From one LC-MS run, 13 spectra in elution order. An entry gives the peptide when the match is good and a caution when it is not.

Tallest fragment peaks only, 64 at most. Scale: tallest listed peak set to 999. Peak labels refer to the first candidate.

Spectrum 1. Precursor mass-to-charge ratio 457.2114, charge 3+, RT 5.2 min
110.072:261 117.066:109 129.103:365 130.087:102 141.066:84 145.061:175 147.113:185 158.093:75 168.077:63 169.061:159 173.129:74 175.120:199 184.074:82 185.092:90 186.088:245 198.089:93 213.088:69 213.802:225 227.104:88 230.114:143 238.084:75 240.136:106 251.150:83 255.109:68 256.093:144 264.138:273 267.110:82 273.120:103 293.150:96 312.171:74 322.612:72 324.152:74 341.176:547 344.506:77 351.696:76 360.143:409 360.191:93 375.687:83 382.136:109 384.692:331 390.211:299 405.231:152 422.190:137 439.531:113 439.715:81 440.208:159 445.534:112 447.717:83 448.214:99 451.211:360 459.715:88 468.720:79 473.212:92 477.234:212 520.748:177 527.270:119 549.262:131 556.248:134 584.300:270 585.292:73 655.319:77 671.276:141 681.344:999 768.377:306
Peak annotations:
| m/z | ion |
|---|---|
| 110.072 | imm(H) |
| 117.066 | int GS-CO |
| 145.061 | int GS |
| 158.093 | a2 |
| 168.077 | b2-H2O |
| 169.061 | b2-NH3 |
| 175.120 | y1 |
| 185.092 | int SP |
| 186.088 | b2 |
| 255.109 | b3-H2O |
| 256.093 | b3-NH3 |
| 264.138 | y4²⁺ |
| 273.120 | b3 |
| 341.176 | y6²⁺ |
| 375.687 | y7-H2O²⁺ |
| 384.692 | y7²⁺ |
| 390.211 | y3 |
| 439.715 | y8-H2O²⁺ |
| 440.208 | y8-NH3²⁺ |
| 451.211 | parent-H2O³⁺ |
| 468.720 | y9-NH3²⁺ |
| 477.234 | y9²⁺ |
| 520.748 | y10²⁺ |
| 527.270 | y4 |
| 549.262 | y11²⁺ |
| 671.276 | b8-H2O |
| 681.344 | y6 |
| 768.377 | y7 |
What it could be:
1. QGSGSGQSPGHSQR	0.75

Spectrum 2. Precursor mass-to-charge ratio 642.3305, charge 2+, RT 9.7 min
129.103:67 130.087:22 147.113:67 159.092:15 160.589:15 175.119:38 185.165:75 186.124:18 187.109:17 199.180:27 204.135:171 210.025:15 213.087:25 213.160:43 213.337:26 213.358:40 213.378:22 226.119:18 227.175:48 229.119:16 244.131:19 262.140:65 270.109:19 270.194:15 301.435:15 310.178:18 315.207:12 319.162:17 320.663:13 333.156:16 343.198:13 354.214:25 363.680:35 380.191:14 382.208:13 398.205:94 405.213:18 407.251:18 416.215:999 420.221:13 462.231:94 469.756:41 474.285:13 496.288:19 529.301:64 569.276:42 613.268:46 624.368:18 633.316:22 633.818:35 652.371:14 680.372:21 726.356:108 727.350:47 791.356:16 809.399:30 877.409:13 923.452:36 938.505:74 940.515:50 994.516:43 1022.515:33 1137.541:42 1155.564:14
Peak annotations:
| m/z | ion |
|---|---|
| 129.103 | y1-H2O |
| 130.087 | y1-NH3 |
| 147.113 | y1 |
| 244.131 | y2-H2O |
| 262.140 | y2 |
| 270.194 | b2 |
| 343.198 | y3-H2O |
| 405.213 | b6²⁺ |
| 407.251 | b3 |
| 462.231 | b7²⁺ |
| 569.276 | b9²⁺ |
| 633.316 | parent-H2O²⁺ |
| 633.818 | parent-NH3²⁺ |
| 652.371 | a5 |
| 680.372 | b5 |
| 809.399 | b6 |
| 877.409 | y7 |
| 923.452 | b7 |
| 1022.515 | b8 |
| 1137.541 | b9 |
What it could be:
1. RIHC(+57.02)LENVDK	0.99
Intensity explained: 22%

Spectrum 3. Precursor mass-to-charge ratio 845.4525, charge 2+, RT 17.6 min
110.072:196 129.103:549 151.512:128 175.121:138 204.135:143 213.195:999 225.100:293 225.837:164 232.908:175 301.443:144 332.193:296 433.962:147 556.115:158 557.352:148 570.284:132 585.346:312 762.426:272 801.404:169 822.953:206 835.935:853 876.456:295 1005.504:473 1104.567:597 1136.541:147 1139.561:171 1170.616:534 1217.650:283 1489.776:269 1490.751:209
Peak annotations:
| m/z | ion |
|---|---|
| 175.121 | y1 |
| 585.346 | b7 |
| 762.426 | y7 |
| 835.935 | parent-H2O²⁺ |
| 876.456 | y8 |
| 1005.504 | y9 |
| 1104.567 | y10 |
| 1217.650 | y11 |
| 1489.776 | y15 |
What it could be:
1. KAGGGTIVENTTTGINR with an M+1 precursor	0.90
Intensity explained: 41%
Protein match: N-acetyltaurine hydrolase (pter, Q0P3Z2)
Residues: 89-105

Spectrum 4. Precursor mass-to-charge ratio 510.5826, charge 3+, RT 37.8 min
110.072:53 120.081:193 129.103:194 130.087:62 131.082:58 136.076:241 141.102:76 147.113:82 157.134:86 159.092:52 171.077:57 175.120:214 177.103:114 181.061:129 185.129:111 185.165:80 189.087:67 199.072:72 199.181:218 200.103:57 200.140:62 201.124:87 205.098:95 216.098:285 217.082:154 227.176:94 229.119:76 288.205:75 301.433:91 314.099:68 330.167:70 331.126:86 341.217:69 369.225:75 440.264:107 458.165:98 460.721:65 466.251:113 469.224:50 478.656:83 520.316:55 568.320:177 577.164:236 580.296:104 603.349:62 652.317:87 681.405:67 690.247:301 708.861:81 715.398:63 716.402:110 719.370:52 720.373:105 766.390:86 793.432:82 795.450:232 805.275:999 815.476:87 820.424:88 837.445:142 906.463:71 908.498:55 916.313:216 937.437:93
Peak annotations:
| m/z | ion |
|---|---|
| 110.072 | imm(H) |
| 136.076 | imm(Y) |
| 159.092 | imm(W) |
| 175.120 | y1 |
| 189.087 | a2 |
| 199.072 | b2-H2O |
| 217.082 | b2 |
| 330.167 | b3 |
| 466.251 | y4 |
| 469.224 | y8²⁺ |
| 580.296 | y5 |
| 937.437 | y8 |
What it could be:
1. TDIVYGNWNGPHR with an M+1 precursor	0.90
Intensity explained: 17%

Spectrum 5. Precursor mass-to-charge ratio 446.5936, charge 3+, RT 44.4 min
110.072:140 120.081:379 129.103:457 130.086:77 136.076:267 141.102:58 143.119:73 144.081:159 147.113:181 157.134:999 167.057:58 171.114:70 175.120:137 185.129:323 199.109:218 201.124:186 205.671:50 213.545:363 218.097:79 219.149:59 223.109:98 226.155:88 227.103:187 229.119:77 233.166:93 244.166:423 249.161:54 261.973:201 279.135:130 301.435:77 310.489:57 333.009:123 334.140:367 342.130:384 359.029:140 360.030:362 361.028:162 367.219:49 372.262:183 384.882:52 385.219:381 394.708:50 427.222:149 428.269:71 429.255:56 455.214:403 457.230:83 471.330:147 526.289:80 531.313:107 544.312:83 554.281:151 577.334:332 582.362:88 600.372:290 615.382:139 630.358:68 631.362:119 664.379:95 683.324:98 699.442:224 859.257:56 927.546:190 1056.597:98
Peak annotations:
| m/z | ion |
|---|---|
| 129.103 | y1-H2O |
| 130.086 | y1-NH3 |
| 147.113 | y1 |
| 157.134 | a2 |
| 185.129 | b2 |
| 226.155 | y2-H2O |
| 244.166 | y2 |
| 342.130 | int PED |
| 372.262 | y3 |
| 385.219 | y10³⁺ |
| 455.214 | int LPED |
| 457.230 | int EDLV |
| 471.330 | y4 |
| 554.281 | int PEDLV |
| 577.334 | y10²⁺ |
| 582.362 | y5-H2O |
| 600.372 | y5 |
| 683.324 | int PEDLVE |
| 699.442 | y6 |
| 927.546 | y8 |
| 1056.597 | y9 |
What it could be:
1. ALPEDLVEVKPK	0.99
Intensity explained: 50%

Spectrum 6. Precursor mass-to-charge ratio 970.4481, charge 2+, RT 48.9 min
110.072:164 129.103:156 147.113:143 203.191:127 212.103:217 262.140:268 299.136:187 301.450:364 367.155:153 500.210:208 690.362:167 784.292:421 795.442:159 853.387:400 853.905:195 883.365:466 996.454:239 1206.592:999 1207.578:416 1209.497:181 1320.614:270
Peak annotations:
| m/z | ion |
|---|---|
| 129.103 | y1-H2O |
| 147.113 | y1 |
| 212.103 | int PN |
| 262.140 | y2 |
| 299.136 | int SPN |
| 500.210 | int PNSSN |
| 784.292 | y6 |
| 853.387 | y15²⁺ |
| 883.365 | y7 |
| 996.454 | y8 |
| 1206.592 | y10 |
| 1320.614 | y11 |
What it could be:
1. FSPNSSNPIIVSC(+57.02)GW(+31.99)DK	0.85
Intensity explained: 67%
Protein match: Small ribosomal subunit protein RACK1 (gnb2l1, O42248)
Residues: 156-172

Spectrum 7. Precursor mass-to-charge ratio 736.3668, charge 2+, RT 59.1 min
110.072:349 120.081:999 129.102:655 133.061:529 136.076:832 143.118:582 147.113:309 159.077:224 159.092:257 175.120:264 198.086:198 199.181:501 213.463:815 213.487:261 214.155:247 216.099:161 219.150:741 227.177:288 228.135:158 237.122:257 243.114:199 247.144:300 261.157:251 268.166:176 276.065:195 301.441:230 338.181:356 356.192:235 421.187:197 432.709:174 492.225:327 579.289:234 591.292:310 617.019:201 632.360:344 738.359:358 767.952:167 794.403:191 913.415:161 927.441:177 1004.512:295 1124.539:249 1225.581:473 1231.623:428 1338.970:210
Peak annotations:
| m/z | ion |
|---|---|
| 120.081 | imm(F) |
| 129.102 | y1-H2O |
| 147.113 | y1 |
| 219.150 | a2 |
| 228.135 | int VAG |
| 247.144 | b2 |
| 421.187 | y4 |
| 492.225 | y5 |
| 591.292 | y6 |
| 738.359 | y7 |
| 1124.539 | y11 |
| 1225.581 | y12 |
What it could be:
1. VFTGDTLFVAGC(+57.02)GK	0.99
Intensity explained: 34%
Protein match: Hydroxyacylglutathione hydrolase, mitochondrial (hagh, Q6P963)
Residues: 173-186

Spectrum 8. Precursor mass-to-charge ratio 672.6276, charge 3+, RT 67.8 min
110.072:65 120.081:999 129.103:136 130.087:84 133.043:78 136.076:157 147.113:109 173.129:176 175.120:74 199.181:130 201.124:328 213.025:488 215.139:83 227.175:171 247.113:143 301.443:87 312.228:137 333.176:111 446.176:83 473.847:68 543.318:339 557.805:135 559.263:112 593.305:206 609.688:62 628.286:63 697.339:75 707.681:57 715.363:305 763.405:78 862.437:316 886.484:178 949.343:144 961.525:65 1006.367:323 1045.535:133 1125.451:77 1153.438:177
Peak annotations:
| m/z | ion |
|---|---|
| 120.081 | imm(F) |
| 129.103 | y1-H2O |
| 130.087 | y1-NH3 |
| 133.043 | imm(C(cam)) |
| 147.113 | y1 |
| 333.176 | y3 |
| 446.176 | b3 |
| 543.318 | y5 |
| 559.263 | b4 |
| 697.339 | y7-H2O |
| 715.363 | y7 |
| 862.437 | y8 |
| 949.343 | b7 |
| 1006.367 | b8 |
| 1153.438 | b9 |
What it could be:
1. RC(+57.02)ELC(+57.02)DDGFFGDPLGEK with an M+1 precursor	0.99
Intensity explained: 52%
Protein match: Laminin subunit gamma-1 (lamc1, Q1LVF0)
Residues: 787-803

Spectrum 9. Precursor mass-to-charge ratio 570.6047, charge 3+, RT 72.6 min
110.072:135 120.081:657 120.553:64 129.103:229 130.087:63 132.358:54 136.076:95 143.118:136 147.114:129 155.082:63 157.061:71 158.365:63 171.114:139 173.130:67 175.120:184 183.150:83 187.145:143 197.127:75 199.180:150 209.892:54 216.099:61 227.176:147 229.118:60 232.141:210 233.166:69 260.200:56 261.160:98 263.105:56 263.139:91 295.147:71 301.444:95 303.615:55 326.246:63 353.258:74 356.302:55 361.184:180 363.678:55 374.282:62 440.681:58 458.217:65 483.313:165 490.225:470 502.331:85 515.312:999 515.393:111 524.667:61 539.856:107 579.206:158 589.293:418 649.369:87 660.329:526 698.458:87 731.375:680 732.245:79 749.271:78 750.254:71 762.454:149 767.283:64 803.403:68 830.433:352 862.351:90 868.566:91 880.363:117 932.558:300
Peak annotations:
| m/z | ion |
|---|---|
| 120.081 | imm(F) |
| 143.118 | int VA-CO |
| 171.114 | int VA |
| 175.120 | y1 |
| 229.118 | int VE |
| 232.141 | y2 |
| 295.147 | y5²⁺ |
| 361.184 | y3 |
| 490.225 | y4 |
| 579.206 | b5 |
| 589.293 | y5 |
| 660.329 | y6 |
| 731.375 | y7 |
| 749.271 | b7-H2O |
| 750.254 | b7-NH3 |
| 767.283 | b7 |
| 830.433 | y8 |
| 862.351 | b8-H2O |
| 880.363 | b8 |
What it could be:
1. SDDNFSTIVAAVEEGR	0.99
Intensity explained: 48%
Protein match: Calcium-transporting ATPase (atp2a3, A0A2R8QJH4)
Residues: 733-748

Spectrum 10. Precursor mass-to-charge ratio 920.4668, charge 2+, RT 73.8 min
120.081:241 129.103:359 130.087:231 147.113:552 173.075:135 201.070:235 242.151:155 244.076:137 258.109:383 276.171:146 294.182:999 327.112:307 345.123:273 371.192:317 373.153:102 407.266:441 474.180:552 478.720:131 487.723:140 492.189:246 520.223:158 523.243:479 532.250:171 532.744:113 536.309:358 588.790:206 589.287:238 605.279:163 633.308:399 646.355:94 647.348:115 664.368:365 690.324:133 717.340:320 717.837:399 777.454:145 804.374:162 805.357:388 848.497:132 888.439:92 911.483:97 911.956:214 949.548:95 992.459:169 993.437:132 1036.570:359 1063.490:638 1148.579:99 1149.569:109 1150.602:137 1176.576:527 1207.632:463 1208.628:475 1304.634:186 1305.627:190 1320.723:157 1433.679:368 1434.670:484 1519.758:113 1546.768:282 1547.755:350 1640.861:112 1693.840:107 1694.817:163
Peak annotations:
| m/z | ion |
|---|---|
| 120.081 | imm(F) |
| 129.103 | y1-H2O |
| 130.087 | y1-NH3 |
| 147.113 | y1 |
| 201.070 | b2-H2O |
| 242.151 | int IQ |
| 258.109 | int QE |
| 276.171 | y2-H2O |
| 294.182 | y2 |
| 371.192 | int IQE |
| 373.153 | b4 |
| 407.266 | y3 |
| 520.223 | b5 |
| 536.309 | y4 |
| 633.308 | b6 |
| 646.355 | y5-H2O |
| 647.348 | y5-NH3 |
| 664.368 | y5 |
| 690.324 | b7 |
| 777.454 | y6 |
| 804.374 | b8 |
| 848.497 | y7 |
| 911.956 | parent-NH3²⁺ |
| 992.459 | b10 |
| 1036.570 | y9 |
| 1063.490 | b11 |
| 1148.579 | a12 |
| 1176.576 | b12 |
| 1207.632 | y11 |
| 1208.628 | y11 13C |
| 1304.634 | b13 |
| 1305.627 | b13 13C |
| 1320.723 | y12 |
| 1433.679 | b14 |
| 1434.670 | b14 13C |
| 1546.768 | b15 |
| 1693.840 | b16 |
What it could be:
1. M(+15.99)AAT(-18.01)FIGNSTAIQELFK	0.70

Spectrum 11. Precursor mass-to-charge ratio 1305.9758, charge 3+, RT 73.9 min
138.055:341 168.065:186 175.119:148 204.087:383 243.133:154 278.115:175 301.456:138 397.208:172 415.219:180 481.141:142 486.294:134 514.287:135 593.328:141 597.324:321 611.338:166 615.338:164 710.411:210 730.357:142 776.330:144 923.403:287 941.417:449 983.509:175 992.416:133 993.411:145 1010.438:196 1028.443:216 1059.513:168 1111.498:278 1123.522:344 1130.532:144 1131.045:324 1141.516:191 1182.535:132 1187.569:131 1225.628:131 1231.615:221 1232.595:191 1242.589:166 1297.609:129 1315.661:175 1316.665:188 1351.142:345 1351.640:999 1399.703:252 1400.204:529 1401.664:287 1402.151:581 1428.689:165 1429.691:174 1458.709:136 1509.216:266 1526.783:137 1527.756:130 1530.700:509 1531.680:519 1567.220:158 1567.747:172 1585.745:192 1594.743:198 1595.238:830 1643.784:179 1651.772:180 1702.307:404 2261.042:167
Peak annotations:
| m/z | ion |
|---|---|
| 175.119 | y1 |
| 243.133 | b2 |
| 397.208 | b4-H2O |
| 415.219 | b4 |
| 486.294 | a5 |
| 514.287 | b5 |
| 597.324 | b6-H2O |
| 615.338 | b6 |
| 710.411 | b7-H2O |
| 983.509 | b10-H2O |
| 1111.498 | y9 |
| 1130.532 | y20²⁺ |
| 1182.535 | y10 |
| 1351.142 | y24²⁺ |
| 1351.640 | y24²⁺ 13C |
| 1401.664 | y25²⁺ |
| 1530.700 | y13 |
| 1585.745 | y29-H2O²⁺ |
| 1594.743 | y29²⁺ |
| 1643.784 | y14 |
What it could be:
1. LETAVTIGDTITPAC(+57.02)LPEAGYVLPHNAPC(+57.02)YVTGW(+15.99)GR	0.25
2. LETAVTIGDTITPAC(+57.02)LPEAGYVLPHNAP(+15.99)C(+57.02)YVTGWGR	0.10

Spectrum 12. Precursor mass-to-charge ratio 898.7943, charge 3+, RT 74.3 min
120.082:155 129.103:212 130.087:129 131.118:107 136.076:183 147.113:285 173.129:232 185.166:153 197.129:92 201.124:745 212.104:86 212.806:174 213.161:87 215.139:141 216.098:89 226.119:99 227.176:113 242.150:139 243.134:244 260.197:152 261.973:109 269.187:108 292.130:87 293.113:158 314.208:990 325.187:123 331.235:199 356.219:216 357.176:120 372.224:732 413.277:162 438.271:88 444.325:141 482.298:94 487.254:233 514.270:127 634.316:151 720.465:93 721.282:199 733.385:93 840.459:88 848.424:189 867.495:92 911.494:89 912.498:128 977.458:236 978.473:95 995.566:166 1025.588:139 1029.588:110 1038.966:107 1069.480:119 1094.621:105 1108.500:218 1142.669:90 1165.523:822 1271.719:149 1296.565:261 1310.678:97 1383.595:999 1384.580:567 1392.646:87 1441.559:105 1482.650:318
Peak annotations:
| m/z | ion |
|---|---|
| 129.103 | y1-H2O |
| 130.087 | y1-NH3 |
| 136.076 | imm(Y) |
| 147.113 | y1 |
| 215.139 | a2 |
| 226.119 | int AGP |
| 242.150 | int LAG |
| 243.134 | b2 |
| 260.197 | y2 |
| 314.208 | y3-NH3 |
| 331.235 | y3 |
| 356.219 | b3 |
| 357.176 | int EVQ |
| 720.465 | y6 |
| 867.495 | y7 |
| 995.566 | y8 |
| 1094.621 | y9 |
What it could be:
1. ELLLAGPDSTQEESEVQM(+15.99)YLLALK with an M+1 precursor	0.90
Intensity explained: 27%
Protein match: Microsomal triglyceride transfer protein large subunit (mttp, A0A0R4IVV0)
Residues: 453-476

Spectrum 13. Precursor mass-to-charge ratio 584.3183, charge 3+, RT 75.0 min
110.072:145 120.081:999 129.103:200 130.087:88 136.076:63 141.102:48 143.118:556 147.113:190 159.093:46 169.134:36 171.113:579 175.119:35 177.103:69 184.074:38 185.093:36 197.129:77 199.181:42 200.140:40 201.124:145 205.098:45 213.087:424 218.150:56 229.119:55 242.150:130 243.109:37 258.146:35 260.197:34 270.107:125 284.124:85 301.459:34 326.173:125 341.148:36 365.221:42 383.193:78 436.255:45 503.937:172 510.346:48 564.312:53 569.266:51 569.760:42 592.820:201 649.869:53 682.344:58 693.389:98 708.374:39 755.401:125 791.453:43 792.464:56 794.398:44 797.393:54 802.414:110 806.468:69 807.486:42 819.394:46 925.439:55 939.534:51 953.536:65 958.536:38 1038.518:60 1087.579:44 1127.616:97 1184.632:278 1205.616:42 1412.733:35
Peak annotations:
| m/z | ion |
|---|---|
| 110.072 | imm(H) |
| 129.103 | y1-H2O |
| 130.087 | y1-NH3 |
| 136.076 | imm(Y) |
| 143.118 | a2 |
| 147.113 | y1 |
| 171.113 | b2 |
| 242.150 | b3 |
| 260.197 | y2 |
| 284.124 | int APD |
| 326.173 | int PDL |
| 503.937 | y12³⁺ |
| 510.346 | y4 |
| 592.820 | y9²⁺ |
| 755.401 | y12²⁺ |
| 958.536 | y7 |
| 1087.579 | y8 |
| 1184.632 | y9 |
| 1412.733 | y11 |
What it could be:
1. GLAPDLPED(+57.02)LYHLIK	0.60
2. GLAPDLPEDLYH(+57.02)LIK	0.10

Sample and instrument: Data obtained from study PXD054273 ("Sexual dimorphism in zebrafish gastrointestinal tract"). Taxonomy: Danio rerio. Recorded for this sample: material: gastrointestinal tract. Proteolysis was carried out with trypsin. Acquisition details: instrument Q Exactive HF, fragmentation HCD.